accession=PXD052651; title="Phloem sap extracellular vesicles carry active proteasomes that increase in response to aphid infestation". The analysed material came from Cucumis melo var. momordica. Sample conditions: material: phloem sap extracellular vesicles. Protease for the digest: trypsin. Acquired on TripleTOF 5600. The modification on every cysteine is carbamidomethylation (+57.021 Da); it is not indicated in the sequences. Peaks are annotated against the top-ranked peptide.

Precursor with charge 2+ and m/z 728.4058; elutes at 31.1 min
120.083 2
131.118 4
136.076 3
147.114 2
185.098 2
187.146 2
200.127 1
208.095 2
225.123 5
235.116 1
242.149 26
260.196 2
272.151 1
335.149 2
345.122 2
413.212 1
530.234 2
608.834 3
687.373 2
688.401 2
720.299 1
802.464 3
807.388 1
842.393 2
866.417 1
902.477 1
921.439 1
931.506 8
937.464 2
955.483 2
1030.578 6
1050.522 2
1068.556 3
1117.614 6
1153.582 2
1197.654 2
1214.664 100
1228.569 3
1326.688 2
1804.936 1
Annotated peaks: y11 (1214.664) | b2 (242.149) | y8 (931.506) | y9 (1030.578) | y10 (1117.614) | b2-NH3 (225.123) | y7 (802.464) | y11-NH3 (1197.654) | y2 (260.196) | y1 (147.114)
Top hit: IQPSVENSDLLLK [99%]
Chemical formula: C64H110N16O22; Theoretical neutral mass: 1454.7981 Da; Error: -0.7 ppm; Explained intensity: 73%; Bonds covered: 7 of 12; Precursor neutral mass: 1454.797 Da; Order taken from the database: I1-Q2, N7-L11